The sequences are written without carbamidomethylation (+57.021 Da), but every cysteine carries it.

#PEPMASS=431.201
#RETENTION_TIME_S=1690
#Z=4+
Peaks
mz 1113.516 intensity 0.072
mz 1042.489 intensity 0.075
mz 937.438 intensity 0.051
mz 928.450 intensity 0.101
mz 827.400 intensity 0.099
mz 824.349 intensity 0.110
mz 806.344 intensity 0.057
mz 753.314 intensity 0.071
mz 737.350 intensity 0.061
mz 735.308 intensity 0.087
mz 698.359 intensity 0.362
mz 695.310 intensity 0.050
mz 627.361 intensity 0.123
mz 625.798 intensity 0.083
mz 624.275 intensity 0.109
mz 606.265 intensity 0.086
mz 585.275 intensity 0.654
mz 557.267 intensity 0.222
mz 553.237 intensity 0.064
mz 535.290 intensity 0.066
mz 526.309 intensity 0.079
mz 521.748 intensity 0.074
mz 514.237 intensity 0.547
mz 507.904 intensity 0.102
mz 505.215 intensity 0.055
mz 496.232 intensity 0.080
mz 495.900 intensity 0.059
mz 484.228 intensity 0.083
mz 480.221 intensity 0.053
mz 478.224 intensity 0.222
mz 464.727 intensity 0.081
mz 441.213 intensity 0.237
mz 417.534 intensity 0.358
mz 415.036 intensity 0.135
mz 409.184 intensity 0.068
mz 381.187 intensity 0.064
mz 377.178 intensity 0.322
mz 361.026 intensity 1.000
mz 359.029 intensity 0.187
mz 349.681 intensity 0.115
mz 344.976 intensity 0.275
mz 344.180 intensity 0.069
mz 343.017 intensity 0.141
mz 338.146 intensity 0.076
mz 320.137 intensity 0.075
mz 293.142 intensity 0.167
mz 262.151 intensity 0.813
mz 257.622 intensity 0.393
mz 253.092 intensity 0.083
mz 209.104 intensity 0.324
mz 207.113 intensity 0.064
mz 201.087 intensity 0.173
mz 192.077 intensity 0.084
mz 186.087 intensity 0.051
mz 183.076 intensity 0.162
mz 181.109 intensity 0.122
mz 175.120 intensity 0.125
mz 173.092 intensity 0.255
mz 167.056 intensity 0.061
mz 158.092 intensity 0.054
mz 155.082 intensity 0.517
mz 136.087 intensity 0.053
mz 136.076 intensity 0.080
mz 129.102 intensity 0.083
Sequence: EAAEAHANTELAHDSR
P(correct): 99%
Lower-ranked matches: none
Mods: none
Elemental formula: C69H108N24O28
Calculated monoisotopic mass: 1720.7765 Da
Species: Segatella baroniae
Residues whose order the peaks leave open: E1-A2
Fragment assignments: {"y2+": 262.151, "y5+": 585.275, "y4+": 514.237, "y4++": 257.622, "y6+": 698.359, "y11+++": 417.534, "internal AH": 209.104, "y3+": 377.178, "a2+": 173.092, "y12+++": 441.213, "y10++": 557.267, "b2+": 201.087, "y5++": 293.142, "b2-H2O+": 183.076, "y1+": 175.120, "internal AH-CO": 181.109, "y6++": 349.681, "y14+++": 507.904, "y8+": 928.450, "y7+": 827.400, "y13+++": 484.228, "y11++": 625.798, "internal HD": 253.092, "y8++": 464.727, "y4-H2O+": 496.232, "internal EAH": 338.146, "internal EAH-H2O": 320.137, "y9+": 1042.489, "y9++": 521.748, "internal TEL": 344.180, "internal AEAH": 409.184, "y1-NH3+": 158.092, "internal AN": 186.087}

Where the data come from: The sample was prepared from Segatella baroniae B14. Recorded for this sample: strain: B14; material: cells; medium: M2-B. The sample was digested using trypsin. Instrument = Q Exactive HF; fragmentation = HCD.